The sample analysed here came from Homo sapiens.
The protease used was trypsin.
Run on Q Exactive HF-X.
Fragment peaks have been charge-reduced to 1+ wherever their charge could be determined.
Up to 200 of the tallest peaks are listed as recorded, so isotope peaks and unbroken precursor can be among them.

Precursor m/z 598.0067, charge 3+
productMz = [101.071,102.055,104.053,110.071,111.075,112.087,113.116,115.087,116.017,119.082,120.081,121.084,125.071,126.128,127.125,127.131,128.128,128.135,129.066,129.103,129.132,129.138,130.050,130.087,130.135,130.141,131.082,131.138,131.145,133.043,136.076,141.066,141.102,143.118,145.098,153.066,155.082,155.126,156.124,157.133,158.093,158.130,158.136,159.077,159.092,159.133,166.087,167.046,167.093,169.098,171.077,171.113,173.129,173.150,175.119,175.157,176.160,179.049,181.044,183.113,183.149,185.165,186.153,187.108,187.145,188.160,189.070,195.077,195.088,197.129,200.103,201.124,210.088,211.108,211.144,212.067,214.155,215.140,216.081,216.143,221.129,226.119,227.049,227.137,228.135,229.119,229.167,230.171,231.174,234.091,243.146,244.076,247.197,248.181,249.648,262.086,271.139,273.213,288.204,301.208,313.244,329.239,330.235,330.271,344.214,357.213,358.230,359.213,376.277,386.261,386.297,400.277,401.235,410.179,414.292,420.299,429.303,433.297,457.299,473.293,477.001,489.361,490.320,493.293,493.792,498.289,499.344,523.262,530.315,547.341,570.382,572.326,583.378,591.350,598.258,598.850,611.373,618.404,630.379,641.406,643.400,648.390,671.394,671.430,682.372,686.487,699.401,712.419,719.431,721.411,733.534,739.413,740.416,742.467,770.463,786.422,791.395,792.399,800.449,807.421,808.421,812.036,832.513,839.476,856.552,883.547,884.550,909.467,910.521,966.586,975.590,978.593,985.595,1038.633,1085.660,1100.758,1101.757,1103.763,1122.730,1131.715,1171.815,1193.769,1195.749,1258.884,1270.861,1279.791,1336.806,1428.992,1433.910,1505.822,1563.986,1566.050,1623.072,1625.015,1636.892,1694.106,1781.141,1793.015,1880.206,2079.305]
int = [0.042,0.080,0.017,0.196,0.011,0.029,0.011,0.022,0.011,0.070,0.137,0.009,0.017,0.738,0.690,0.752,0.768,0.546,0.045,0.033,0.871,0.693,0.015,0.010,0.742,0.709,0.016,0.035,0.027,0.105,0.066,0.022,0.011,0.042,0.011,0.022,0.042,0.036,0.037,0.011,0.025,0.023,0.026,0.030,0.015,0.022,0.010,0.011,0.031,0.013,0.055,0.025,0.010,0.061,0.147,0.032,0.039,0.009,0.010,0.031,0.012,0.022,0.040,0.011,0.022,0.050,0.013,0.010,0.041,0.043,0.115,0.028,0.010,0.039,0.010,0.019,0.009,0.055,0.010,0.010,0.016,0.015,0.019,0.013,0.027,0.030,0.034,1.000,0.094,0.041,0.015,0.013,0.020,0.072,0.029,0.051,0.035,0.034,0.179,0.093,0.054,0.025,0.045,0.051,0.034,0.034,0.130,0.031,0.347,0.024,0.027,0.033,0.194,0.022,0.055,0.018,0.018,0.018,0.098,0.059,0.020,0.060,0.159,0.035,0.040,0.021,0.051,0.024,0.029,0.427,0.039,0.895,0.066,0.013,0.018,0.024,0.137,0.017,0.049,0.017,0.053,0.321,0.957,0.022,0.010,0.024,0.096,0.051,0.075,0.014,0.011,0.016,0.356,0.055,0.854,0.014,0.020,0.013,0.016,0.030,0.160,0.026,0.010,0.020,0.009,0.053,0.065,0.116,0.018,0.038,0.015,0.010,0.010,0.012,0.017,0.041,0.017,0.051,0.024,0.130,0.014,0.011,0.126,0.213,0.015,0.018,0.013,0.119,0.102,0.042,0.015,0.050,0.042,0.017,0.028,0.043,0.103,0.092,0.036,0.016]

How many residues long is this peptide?
12 residues.

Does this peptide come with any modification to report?
Yes, as follows: a TMT 6/10/11-plex tag on the N-terminus, carbamidomethylation on C8 and a TMT 6/10/11-plex tag on K12.

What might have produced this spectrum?
[TMT6plex]-QVDVVITC[Carbamidomethyl]TGNK[TMT6plex] (near certain)

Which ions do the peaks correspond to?
101.071  imm(Q)
126.128  reporter ion
127.125  reporter ion
127.131  reporter ion
128.128  reporter ion
128.135  reporter ion
129.132  reporter ion
129.138  reporter ion
130.135  reporter ion
130.141  reporter ion
131.082  TG-CO internal
131.138  reporter ion
131.145  reporter ion
133.043  imm(C(cam))
141.066  TG-H2O internal
159.077  TG internal
187.145  IT-CO internal
197.129  IT-H2O internal
215.140  IT internal
216.143  IT internal 13C
230.171  cleaved tag
231.174  cleaved tag 13C
234.091  TC[Carbamidomethyl]-CO internal
244.076  TC[Carbamidomethyl]-H2O internal
262.086  TC[Carbamidomethyl] internal
330.235  a1
358.230  b1
376.277  y1
429.303  a2
457.299  b2
473.293  y2-NH3
490.320  y2
530.315  y3-NH3
547.341  y3
572.326  b3
630.379  y4-H2O
643.400  a4
648.390  y4
671.394  b4
742.467  a5
770.463  b5
791.395  y5-NH3
792.399  y5-NH3 13C
808.421  y5
883.547  b6
909.467  y6
966.586  b7-H2O

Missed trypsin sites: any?
None.